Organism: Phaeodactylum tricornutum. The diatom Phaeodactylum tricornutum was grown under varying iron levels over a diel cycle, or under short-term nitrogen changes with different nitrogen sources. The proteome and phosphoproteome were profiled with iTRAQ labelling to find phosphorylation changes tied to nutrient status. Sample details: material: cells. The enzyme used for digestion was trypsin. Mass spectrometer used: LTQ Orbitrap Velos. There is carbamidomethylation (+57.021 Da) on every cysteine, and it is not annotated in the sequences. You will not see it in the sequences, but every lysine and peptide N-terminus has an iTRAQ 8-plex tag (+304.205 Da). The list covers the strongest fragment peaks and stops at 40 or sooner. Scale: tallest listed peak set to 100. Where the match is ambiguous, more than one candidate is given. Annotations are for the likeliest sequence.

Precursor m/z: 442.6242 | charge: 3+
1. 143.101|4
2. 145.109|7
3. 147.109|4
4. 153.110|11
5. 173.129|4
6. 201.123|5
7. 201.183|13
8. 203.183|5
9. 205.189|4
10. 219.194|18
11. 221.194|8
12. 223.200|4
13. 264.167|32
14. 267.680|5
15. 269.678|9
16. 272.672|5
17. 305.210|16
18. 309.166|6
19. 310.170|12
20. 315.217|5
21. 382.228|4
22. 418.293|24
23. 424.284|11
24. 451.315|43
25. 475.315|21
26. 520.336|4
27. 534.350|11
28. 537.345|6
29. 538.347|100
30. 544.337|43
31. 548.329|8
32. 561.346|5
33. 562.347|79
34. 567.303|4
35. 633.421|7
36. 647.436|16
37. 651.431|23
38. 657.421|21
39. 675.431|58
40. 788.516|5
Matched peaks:
173.129	internal SL-CO
201.123	internal SL
269.678	y2²⁺
305.210	intact tag
418.293	b1
451.315	y1
475.315	b2
520.336	y2-H2O
534.350	a3
538.347	y2
544.337	b3-H2O
562.347	b3
633.421	y3-H2O
647.436	a4
651.431	y3
657.421	b4-H2O
675.431	b4
788.516	b5
Possible sequences:
1. LGSLLSK, probability 99%
Modified residues: only the fixed ones
Precursor error: -2.4 ppm
Intensity explained: 73%
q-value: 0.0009
Taxon: Phaeodactylum tricornutum
Stretches of unproven order: none